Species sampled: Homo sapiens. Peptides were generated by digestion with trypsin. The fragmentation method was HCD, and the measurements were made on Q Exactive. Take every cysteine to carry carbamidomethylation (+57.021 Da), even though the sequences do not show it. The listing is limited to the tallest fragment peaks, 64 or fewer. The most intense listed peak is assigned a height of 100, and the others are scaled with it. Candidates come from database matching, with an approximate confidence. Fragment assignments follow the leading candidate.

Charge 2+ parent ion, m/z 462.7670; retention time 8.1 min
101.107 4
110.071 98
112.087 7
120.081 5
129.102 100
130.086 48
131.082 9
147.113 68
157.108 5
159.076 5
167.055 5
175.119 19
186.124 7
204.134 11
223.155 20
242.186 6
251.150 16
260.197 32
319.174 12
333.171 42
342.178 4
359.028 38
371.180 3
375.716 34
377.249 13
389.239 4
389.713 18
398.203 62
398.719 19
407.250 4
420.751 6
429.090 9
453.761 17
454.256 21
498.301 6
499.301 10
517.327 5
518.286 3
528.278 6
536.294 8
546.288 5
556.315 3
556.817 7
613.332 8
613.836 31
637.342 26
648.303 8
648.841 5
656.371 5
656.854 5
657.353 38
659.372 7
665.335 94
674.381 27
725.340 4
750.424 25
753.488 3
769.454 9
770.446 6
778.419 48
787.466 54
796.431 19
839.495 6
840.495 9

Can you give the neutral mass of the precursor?
M = (m/z − 1.00728) × 2 = 923.519 Da.

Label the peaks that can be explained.
101.107 -> immonium K, 110.071 -> immonium H, 112.087 -> immonium R-NH3, 129.102 -> y(1)-H2O, 130.086 -> y(1)-NH3, 147.113 -> y(1), 223.155 -> a(2), 242.186 -> y(2)-H2O, 251.150 -> b(2), 260.197 -> y(2), 333.171 -> b(5) 2+, 389.239 -> y(3), 389.713 -> b(6) 2+, 407.250 -> b(3), 453.761 -> precursor-H2O 2+, 454.256 -> precursor-NH3 2+, 518.286 -> y(4), 528.278 -> int(LREE), 536.294 -> b(4), 637.342 -> a(5), 648.303 -> b(5)-NH3, 656.371 -> y(5)-H2O, 657.353 -> y(5)-NH3, 665.335 -> b(5), 674.381 -> y(5), 750.424 -> a(6), 769.454 -> y(6)-H2O, 770.446 -> y(6)-NH3, 778.419 -> b(6), 787.466 -> y(6)

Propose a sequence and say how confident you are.
HLREELK
Assignment confidence: 99%

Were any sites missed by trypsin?
1 (after R3).

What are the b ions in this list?
b2, b3, b4, b5 and b6.

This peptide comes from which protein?
Golgin subfamily B member 1 (GOLGB1, Q14789), residues 1200 to 1206.